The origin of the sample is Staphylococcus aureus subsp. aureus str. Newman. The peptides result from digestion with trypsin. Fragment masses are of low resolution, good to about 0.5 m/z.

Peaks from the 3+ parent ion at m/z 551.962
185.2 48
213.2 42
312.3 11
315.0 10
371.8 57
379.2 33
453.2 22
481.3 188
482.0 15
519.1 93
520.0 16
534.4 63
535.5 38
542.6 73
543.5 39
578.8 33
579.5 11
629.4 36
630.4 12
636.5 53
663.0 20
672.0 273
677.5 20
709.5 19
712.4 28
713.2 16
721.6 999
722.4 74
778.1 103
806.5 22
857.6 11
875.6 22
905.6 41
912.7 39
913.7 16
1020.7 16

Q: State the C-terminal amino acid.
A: Arginine (R)

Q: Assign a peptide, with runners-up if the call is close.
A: VLVADK[Label:13C(6)15N(2)]YDLSYHGR[Label:13C(6)15N(4)] 99%

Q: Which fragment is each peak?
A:
y_3 +HGR[Label:13C(6)15N(4)]	379.2
y_4 +Y	542.6
y_5 +S	629.4
y_6^2 +L	371.8
y_7 +D	857.6
y_8 +Y	1020.7
y_9^2 +K[Label:13C(6)15N(2)]	578.8
y_10^2 +D	636.5
y_11^2 +A	672.0
y_12^2 +V	721.6
y_13^2 +L	778.1
y_13^3	519.1
b_2 +VL	213.2
b_3 +V	312.3
b_8	912.7
y_12-H2O^2	712.4
y_12^3 or b_5-NH3	481.3
y_5+i	630.4
b_8+i	913.7

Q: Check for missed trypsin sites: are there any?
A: The peptide contains none.

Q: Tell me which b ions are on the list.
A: b2, b3 and b8.

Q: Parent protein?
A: 2-oxoglutarate dehydrogenase E1 component (odhA, A6QGW6), residues 890 to 903.

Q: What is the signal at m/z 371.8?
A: Peak m/z 371.8 -> y_6^2: the last 6 residues (LSYHGR), charge 2+.